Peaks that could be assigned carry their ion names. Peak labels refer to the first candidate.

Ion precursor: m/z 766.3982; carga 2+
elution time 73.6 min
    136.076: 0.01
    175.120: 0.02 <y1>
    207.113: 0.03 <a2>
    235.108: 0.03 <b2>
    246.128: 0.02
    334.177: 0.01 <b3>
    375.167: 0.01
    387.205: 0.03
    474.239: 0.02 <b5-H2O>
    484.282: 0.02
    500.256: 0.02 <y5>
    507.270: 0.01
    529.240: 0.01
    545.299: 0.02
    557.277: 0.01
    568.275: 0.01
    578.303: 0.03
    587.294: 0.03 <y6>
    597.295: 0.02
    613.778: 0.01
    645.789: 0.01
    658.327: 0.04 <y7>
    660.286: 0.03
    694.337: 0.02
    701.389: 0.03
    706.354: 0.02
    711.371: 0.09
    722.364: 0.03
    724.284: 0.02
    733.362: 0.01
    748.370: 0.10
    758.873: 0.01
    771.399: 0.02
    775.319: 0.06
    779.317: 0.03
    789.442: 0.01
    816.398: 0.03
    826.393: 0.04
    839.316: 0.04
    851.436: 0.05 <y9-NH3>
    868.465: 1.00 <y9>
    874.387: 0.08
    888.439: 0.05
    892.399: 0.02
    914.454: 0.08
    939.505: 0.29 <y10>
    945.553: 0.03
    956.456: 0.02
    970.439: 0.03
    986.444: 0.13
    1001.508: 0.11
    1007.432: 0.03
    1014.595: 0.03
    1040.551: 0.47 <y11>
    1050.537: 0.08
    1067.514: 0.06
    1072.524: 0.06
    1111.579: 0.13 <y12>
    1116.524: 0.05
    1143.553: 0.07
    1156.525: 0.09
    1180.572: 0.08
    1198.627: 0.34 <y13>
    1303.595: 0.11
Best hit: SFVSATAPLASGGNPR (confidence 99%)
Elemental formula: C66H106N20O22
Calculated mass: 1530.7791 Da
Bond coverage: 10 of 15
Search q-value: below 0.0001
Organism: Toxoplasma gondii
Precursor neutral mass: 1530.782 Da
Looks chimeric with: VQFGIC(+57.02)DGPEPSPK (2+, m/z 765.87): 711.37 -> y7, 826.39 -> y8, 1156.53 -> y11, 1303.60 -> y12

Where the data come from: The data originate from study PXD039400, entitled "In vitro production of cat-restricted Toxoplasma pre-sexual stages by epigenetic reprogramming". The study covers Homo sapiens and Toxoplasma gondii RH. Proteins were cut into peptides with trypsin. Instrument used: Q Exactive HF.